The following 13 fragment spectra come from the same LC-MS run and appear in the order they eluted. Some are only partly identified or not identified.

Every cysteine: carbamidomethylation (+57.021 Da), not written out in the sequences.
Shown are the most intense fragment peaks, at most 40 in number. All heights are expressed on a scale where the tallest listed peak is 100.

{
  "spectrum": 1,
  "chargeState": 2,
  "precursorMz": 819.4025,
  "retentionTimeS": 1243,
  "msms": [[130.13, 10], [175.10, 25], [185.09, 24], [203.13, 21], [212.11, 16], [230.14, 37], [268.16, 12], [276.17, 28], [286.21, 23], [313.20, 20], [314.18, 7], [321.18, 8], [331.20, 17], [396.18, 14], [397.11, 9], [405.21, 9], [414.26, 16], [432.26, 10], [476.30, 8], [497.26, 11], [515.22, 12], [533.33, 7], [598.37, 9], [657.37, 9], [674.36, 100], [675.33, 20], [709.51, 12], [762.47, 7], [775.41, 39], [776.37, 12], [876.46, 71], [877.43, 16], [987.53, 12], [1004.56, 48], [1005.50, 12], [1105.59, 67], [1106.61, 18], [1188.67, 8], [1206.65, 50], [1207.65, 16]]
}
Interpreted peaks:
- 405.21: y_3 +ETR
- 476.30: y_4 +A
- 674.36: y_6 +PT
- 775.41: y_7 +T
- 876.46: y_8 +T
- 1004.56: y_9 +Q
- 1105.59: y_10 +T
- 1206.65: y_11 +T
- 203.13: b_2 +TT
- 432.26: b_4 +TQ
- 533.33: b_5 +T
- 762.47: b_7 +TQ
- 657.37: y_6-NH3
- 987.53: y_9-NH3
- 1188.67: y_11-H2O
- 709.51: y_13-H2O^2
- 185.09: b_2-H2O
- 286.21: b_3-H2O
- 414.26: b_4-H2O
- 515.22: b_5-H2O
- 175.10: y_1 or a_2
- 276.17: y_2 or a_3
- 675.33: y_6 13C
- 776.37: y_7 13C
- 877.43: y_8 13C
- 1005.50: y_9 13C
- 1106.61: y_10 13C
- 1207.65: y_11 13C
First choice: TTTQTTQTTPTAETR
Estimated confidence: 98%
Alternative assignments: none in contention
Cleavages seen: 9 of 14 | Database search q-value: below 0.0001 | Species: Mycolicibacterium smegmatis | Residues the ladder does not order: T3-Q4, P10-T11, E13-R15

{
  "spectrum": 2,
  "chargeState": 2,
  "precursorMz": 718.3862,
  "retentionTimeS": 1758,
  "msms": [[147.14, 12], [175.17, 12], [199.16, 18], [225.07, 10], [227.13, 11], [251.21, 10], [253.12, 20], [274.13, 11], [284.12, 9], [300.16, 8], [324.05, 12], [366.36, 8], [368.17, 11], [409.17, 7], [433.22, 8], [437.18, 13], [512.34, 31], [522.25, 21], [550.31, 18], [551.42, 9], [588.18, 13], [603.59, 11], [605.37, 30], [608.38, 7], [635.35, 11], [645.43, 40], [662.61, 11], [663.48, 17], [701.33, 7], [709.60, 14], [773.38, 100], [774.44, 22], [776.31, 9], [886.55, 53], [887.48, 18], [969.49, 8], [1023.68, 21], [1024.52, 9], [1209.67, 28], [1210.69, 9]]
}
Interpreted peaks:
- 175.17: y_1 +R
- 645.43: y_7
- 773.38: y_9 +GA
- 886.55: y_10 +L
- 1023.68: y_11 +H
- 512.34: y_11^2
- 1209.67: y_13 +GE
- 605.37: y_13^2
- 227.13: b_2 +II
- 284.12: b_3 +G
- 550.31: b_5 +EH
- 663.48: b_6 +L
- 199.16: a_2
- 635.35: a_6
- 709.60: precursor-H2O^2
- 774.44: y_9 13C
- 887.48: y_10 13C
- 1024.52: y_11 13C
- 1210.69: y_13 13C
First choice: IIGEHLGAGPSGATR
Estimated confidence: 99%
Alternative assignments: none in contention
Cleavages seen: 7 of 14 | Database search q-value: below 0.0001 | Residues the ladder does not order: G7-A8, G9-T14

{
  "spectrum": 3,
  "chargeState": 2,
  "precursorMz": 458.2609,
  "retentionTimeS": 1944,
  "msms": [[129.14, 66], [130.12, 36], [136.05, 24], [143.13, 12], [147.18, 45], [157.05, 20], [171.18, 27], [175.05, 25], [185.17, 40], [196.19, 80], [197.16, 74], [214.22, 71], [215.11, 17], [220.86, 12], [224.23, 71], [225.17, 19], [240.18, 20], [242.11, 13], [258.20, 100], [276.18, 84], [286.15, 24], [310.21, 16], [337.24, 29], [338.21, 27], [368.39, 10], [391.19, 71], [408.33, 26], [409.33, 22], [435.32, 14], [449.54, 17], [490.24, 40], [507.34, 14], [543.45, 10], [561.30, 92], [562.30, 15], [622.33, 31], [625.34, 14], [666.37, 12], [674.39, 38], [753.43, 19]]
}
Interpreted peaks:
- 147.18: y_1 +K
- 276.18: y_2 +E
- 391.19: y_3 +D
- 490.24: y_4 +V
- 561.30: y_5 +A
- 674.39: y_6 +I
- 242.11: b_2 +QL
- 129.14: y_1-H2O
- 224.23: b_2-H2O
- 337.24: b_3-H2O
- 408.33: b_4-H2O
- 507.34: b_5-H2O
- 622.33: b_6-H2O
- 214.22: a_2
- 449.54: precursor-H2O^2
- 562.30: y_5 13C
First choice: QLIAVDEK
Estimated confidence: 99%
Alternative assignments: none in contention
Cleavages seen: 6 of 7 | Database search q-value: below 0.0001 | Species: Mycolicibacterium smegmatis | Residues the ladder does not order: Q1-L2

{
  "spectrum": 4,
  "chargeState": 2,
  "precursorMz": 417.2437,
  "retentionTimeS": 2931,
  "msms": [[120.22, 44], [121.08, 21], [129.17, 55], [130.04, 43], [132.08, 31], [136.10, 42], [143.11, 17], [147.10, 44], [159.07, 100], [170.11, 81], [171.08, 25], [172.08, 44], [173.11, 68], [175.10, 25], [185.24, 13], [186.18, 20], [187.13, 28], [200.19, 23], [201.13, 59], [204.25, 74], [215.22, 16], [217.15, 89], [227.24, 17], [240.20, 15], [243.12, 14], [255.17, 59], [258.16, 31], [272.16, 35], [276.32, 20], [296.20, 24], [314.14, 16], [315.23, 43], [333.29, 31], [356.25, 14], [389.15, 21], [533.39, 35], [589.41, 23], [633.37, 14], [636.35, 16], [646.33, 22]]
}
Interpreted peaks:
- 147.10: y_1 +K
- 276.32: y_2 +E
- 389.15: y_3 +L
- 589.41: y_5 +SI
- 129.17: y_1-H2O
- 227.24: b_2-H2O
- 314.14: b_3-H2O
- 217.15: a_2
First choice: MLSILEK
Estimated confidence: 95%
Alternative assignments: none in contention
Cleavages seen: 4 of 6 | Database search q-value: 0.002 | Residues the ladder does not order: M1-L2, S3-I4

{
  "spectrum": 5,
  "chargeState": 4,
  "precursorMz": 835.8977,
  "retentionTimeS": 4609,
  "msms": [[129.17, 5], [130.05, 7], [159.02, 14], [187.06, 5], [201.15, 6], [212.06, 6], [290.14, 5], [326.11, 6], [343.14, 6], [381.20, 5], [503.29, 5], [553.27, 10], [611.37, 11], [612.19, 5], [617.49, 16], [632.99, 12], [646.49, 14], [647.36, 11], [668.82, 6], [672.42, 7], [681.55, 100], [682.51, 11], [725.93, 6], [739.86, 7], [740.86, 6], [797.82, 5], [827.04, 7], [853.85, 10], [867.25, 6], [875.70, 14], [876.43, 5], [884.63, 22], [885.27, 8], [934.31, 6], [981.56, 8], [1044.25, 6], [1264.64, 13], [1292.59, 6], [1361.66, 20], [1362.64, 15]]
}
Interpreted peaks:
- 553.27: y_4
- 981.56: y_8
- 1264.64: y_11 +PAD
- 632.99: y_11^2
- 1361.66: y_12 +P
- 681.55: y_12^2
- 212.06: b_2 +NP
- 343.14: b_3 +M
- 934.31: b_8
- 611.37: b_11^2 +TDA
- 1292.59: b_12 +A
- 739.86: b_13^2 +W
- 827.04: b_15^2 +SS
- 884.63: b_16^2 +D
- 129.17: y_1-H2O
- 130.05: y_1-NH3
- 326.11: b_3-NH3
- 875.70: b_16-H2O^2 or b_16-NH3^2
- 159.02: Imm-W
- 1362.64: y_12 13C
First choice: NPMFGHIHTDAAWSSDLVPPADELADRYSK
Estimated confidence: 90%
Alternative assignments: none in contention
Cleavages seen: 12 of 29 | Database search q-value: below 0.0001 | Species: Mycolicibacterium smegmatis | Residues the ladder does not order: N1-P2, F4-H8, T9-A11, L17-V18, P20-D22, E23-D26, R27-K30

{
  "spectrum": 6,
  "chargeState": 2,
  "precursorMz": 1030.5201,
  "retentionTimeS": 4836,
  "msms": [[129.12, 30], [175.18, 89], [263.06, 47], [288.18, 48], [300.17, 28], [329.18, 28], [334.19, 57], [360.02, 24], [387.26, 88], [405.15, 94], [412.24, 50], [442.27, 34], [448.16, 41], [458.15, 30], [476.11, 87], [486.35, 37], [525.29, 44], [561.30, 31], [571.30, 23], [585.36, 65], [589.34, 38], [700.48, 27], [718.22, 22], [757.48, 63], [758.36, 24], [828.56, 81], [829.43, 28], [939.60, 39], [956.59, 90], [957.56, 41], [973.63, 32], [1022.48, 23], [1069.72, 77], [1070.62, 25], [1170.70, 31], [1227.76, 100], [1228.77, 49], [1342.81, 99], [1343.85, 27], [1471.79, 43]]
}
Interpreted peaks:
- 175.18: y_1 +R
- 288.18: y_2 +I
- 387.26: y_3 +V
- 486.35: y_4 +V
- 585.36: y_5 +V
- 700.48: y_6 +D
- 757.48: y_7 +G
- 828.56: y_8 +A
- 956.59: y_9 +Q
- 1069.72: y_10 +I
- 1170.70: y_11 +T
- 1227.76: y_12 +G
- 1342.81: y_13 +D
- 1471.79: y_14 +E
- 405.15: b_4
- 476.11: b_5 +A
- 589.34: b_6 +L
- 718.22: b_7 +E
- 458.15: b_5-H2O
- 571.30: b_6-H2O
- 448.16: a_5
- 561.30: a_6
- 1022.48: precursor-NH3^2
- 758.36: y_7 13C
- 829.43: y_8 13C
- 957.56: y_9 13C
- 1070.62: y_10 13C
- 1228.77: y_12 13C
- 1343.85: y_13 13C
First choice: AAM(+15.99)DALEDGTIQAGDVVVIR
Estimated confidence: 99%
Alternative assignments: none in contention
Cleavages seen: 16 of 19 | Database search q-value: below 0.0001 | Species: Mycolicibacterium smegmatis | Residues the ladder does not order: A1-D4

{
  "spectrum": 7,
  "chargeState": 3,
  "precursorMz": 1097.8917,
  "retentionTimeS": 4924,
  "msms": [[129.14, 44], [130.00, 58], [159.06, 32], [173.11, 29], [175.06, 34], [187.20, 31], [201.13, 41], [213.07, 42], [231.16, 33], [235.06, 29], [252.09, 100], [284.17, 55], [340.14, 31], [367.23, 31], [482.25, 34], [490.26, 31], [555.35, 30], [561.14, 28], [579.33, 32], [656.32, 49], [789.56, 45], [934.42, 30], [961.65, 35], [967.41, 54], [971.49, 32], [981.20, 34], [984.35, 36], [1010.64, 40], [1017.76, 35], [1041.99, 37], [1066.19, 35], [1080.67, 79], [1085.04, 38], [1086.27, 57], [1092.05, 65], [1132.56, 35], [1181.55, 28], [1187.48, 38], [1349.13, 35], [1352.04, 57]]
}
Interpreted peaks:
- 284.17: y_2 +HK
- 555.35: y_5 +GVD
- 656.32: y_6 +T
- 1349.13: y_26^2
- 252.09: b_2 +NH
- 482.25: b_4 +TE
- 129.14: y_1-H2O
- 235.06: b_2-NH3
- 561.14: b_10-H2O^2
- 1181.55: b_22-NH3^2 or b_22-H2O^2
- 1092.05: precursor-H2O^3
First choice: NHTENPAVIYLVAVRDDDGSIVGTVTGVDHK
Estimated confidence: 60%
Alternative assignments: something unlisted (confidence 40%)

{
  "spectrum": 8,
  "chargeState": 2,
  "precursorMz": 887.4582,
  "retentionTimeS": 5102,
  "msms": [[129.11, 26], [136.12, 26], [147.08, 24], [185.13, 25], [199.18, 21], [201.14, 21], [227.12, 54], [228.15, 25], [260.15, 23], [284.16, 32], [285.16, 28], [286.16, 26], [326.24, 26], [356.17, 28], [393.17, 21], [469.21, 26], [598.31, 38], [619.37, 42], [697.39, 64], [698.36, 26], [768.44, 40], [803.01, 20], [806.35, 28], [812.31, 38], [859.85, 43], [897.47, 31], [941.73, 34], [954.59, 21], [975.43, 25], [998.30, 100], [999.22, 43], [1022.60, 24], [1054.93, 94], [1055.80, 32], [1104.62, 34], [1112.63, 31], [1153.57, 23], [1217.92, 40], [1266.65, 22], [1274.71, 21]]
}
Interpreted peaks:
- 147.08: y_1 +K
- 260.15: y_2 +L
- 619.37: y_5 +PYV
- 1153.57: y_10
- 1266.65: y_11 +L
- 129.11: y_1-H2O
- 136.12: Imm-Y
First choice: TSTFALTNSTMPYVLK
Estimated confidence: 90%
Alternative assignments: none in contention
Cleavages seen: 5 of 15 | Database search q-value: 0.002 | Species: Mycolicibacterium smegmatis | Residues the ladder does not order: T1-A5, T7-M11, P12-V14

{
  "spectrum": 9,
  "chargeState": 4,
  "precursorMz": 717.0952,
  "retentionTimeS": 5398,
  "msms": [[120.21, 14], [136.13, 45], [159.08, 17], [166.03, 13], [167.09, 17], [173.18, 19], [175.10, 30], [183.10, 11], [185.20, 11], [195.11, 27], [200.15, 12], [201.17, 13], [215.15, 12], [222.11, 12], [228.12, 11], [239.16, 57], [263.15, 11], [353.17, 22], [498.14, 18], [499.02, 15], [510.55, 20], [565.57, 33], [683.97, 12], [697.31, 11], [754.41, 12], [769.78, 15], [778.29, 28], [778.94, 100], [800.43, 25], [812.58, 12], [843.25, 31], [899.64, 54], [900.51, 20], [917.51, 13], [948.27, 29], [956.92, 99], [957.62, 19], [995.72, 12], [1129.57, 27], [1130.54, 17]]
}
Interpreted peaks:
- 175.10: y_1 +R
- 185.20: y_3^2 +GH
- 697.31: y_6 +QLS
- 754.41: y_7 +G
- 917.51: y_8 +Y
- 1129.57: y_10 +PD
- 565.57: y_10^2
- 195.11: b_2 +GH
- 215.15: b_4^2 +AY
- 800.43: b_9
- 899.64: b_10 +V
- 812.58: b_16^2
- 167.09: a_2
- 120.21: Imm-F
- 136.13: Imm-Y
- 900.51: b_10 13C
- 1130.54: y_10 13C
First choice: GHAYAAGGDVYFDVLSLPDYGQLSGHR
Estimated confidence: 90%
Alternative assignments: none in contention
Cleavages seen: 11 of 26 | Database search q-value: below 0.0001 | Species: Mycolicibacterium smegmatis | Residues the ladder does not order: G1-H2, A3-Y4, A5-D9, Y11-S16, P18-D19, Q22-S24, G25-H26

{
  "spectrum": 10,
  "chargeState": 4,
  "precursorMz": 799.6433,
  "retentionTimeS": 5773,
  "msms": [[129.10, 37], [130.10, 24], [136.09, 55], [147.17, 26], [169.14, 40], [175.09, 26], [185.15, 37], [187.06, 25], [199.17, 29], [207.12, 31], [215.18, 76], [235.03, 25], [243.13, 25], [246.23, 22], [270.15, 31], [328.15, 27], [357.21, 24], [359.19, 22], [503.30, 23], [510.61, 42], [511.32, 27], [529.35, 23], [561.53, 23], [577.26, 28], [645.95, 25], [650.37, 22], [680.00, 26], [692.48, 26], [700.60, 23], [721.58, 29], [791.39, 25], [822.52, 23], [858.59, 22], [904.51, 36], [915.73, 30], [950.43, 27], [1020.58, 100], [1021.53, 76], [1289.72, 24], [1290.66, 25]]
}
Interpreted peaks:
- 147.17: y_1 +K
- 246.23: y_2 +V
- 359.19: y_3 +L
- 700.60: y_6 +ELV
- 915.73: y_16^2
- 243.13: b_2 +EL
- 129.10: y_1-H2O
- 950.43: b_9-H2O
- 1020.58: b_19-H2O^2
- 215.18: a_2
First choice: ELMAGLHTDPDSVLNTTFDEGHDELVLVK
Estimated confidence: 90%
Alternative assignments: none in contention
Cleavages seen: 6 of 28 | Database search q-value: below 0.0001 | Species: Mycolicibacterium smegmatis | Residues the ladder does not order: E1-L2, M3-V13, L14-D23, E24-V26

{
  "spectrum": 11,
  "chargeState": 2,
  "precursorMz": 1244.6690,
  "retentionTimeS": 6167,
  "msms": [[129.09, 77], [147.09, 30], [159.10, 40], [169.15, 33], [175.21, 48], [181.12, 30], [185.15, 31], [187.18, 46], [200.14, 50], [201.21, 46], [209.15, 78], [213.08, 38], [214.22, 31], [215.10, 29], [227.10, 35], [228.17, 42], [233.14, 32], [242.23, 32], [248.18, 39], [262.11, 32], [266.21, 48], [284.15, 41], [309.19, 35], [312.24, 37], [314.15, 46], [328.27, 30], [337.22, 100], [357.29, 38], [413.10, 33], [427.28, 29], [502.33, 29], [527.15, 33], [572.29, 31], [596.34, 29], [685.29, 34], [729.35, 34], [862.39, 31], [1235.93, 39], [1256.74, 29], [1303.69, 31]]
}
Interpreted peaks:
- 175.21: y_1 +R
- 572.29: y_5
- 1256.74: y_11
- 209.15: b_2 +HA
- 266.21: b_3 +G
- 337.22: b_4 +A
- 862.39: b_8
- 248.18: b_3-H2O
- 181.12: a_2
- 309.19: a_4
- 1235.93: precursor-H2O^2
- 159.10: Imm-W
First choice: HAGAPWELGLAETQQTLLLNGLR
Estimated confidence: 90%
Alternative assignments: none in contention
Cleavages seen: 7 of 22 | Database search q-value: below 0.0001 | Residues the ladder does not order: H1-A2, P5-L8, G9-E12, T13-L18, L19-L22

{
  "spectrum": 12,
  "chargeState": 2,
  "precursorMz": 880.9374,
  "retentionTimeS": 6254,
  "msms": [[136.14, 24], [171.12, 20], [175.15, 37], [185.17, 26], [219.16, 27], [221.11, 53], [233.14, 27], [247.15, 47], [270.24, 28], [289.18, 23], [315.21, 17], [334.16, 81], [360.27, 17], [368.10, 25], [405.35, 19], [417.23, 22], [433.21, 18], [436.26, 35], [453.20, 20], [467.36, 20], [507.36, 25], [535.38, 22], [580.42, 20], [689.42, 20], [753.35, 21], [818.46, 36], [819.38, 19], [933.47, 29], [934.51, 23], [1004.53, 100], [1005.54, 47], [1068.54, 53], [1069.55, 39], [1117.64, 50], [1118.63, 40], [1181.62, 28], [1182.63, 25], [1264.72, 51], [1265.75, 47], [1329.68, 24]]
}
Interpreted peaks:
- 175.15: y_1 +R
- 436.26: y_4 +GFG
- 507.36: y_5 +A
- 753.35: y_7 +VM(+15.99)
- 1068.54: y_10 +ADE
- 1181.62: y_11 +I
- 221.11: b_2 +YG
- 334.16: b_3 +I
- 433.21: b_4 +V
- 580.42: b_5 +F
- 405.35: a_4
- 1069.55: y_10 13C
- 1182.63: y_11 13C
First choice: YGIVFIADEVM(+15.99)AGFGR
Estimated confidence: 99%
Alternative assignments: none in contention
Cleavages seen: 9 of 15 | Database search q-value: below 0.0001 | Species: Mycolicibacterium smegmatis | Residues the ladder does not order: Y1-G2, A7-E9, V10-M11, G13-G15

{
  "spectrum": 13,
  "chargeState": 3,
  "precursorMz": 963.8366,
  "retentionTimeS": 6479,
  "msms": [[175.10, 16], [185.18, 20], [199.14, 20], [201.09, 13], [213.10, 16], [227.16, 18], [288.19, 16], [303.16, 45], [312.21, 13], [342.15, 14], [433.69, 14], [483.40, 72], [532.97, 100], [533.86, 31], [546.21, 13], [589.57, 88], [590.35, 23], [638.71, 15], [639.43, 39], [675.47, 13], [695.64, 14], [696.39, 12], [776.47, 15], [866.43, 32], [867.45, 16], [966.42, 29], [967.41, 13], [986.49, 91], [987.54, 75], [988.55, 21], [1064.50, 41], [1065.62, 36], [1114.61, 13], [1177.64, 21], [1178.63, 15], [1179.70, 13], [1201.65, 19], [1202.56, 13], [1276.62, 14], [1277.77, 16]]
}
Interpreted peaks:
- 175.10: y_1 +R
- 303.16: y_2 +Q
- 546.21: y_4 +QD
- 776.47: y_6 +TE
- 986.49: y_8 +PL
- 1114.61: y_9 +Q
- 1201.65: y_10 +S
- 866.43: b_9
- 433.69: b_9^2
- 483.40: b_10^2 +V
- 1064.50: b_11 +V
- 532.97: b_11^2
- 1177.64: b_12 +I
- 589.57: b_12^2
- 1276.62: b_13 +V
- 638.71: b_13^2
- 695.64: b_14^2 +L
- 867.45: b_9 13C
- 1178.63: b_12 13C
- 1202.56: y_10 13C
First choice: THGAIDAAEVVIVLIDASQPLTEQDQR
Estimated confidence: 99%
Alternative assignments: none in contention
Cleavages seen: 13 of 26 | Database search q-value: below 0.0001 | Species: Mycolicibacterium smegmatis | Residues the ladder does not order: T1-E9, I15-A17, P20-L21, T22-E23, Q24-D25

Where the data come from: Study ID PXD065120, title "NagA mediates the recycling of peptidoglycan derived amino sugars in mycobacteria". organism=Mycolicibacterium smegmatis. Conditions of this sample: material: whole cells; medium: Middlebrook 7H9; time: mid-exponential phase (OD600 0.8); genotype: wild type. Cleaved with trypsin. Note that the instrument was Orbitrap Fusion. Low-resolution MS/MS; allow 0.5 m/z on fragment masses.